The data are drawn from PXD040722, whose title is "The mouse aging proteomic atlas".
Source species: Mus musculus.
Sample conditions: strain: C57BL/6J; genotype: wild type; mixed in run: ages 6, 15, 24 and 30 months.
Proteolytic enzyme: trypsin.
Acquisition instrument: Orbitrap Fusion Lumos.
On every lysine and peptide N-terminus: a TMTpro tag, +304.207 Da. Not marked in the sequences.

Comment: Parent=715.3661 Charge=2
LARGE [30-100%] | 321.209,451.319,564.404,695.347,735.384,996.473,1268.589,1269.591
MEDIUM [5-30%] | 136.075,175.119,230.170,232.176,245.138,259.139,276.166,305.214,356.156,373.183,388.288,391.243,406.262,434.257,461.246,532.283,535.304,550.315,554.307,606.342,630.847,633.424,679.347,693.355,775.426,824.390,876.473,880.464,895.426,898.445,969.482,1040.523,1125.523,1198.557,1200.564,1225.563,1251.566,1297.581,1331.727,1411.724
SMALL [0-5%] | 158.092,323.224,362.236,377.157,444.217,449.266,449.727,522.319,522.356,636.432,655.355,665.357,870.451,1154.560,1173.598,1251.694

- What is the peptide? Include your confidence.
  ETAEYAANTR, probability 99%

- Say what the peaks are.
  136.075 → Y immonium
158.092 → y1-NH3
175.119 → y1
259.139 → y2-NH3
276.166 → y2
305.214 → tag ion
373.183 → y3-NH3
406.262 → a1
434.257 → b1
444.217 → y4-NH3
461.246 → y4
532.283 → y5
535.304 → b2
606.342 → b3
695.347 → y6
735.384 → b4
824.390 → y7
870.451 → a5
895.426 → y8
898.445 → b5
969.482 → b6
996.473 → y9
1040.523 → b7
1154.560 → b8

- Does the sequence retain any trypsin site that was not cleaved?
  No site was missed.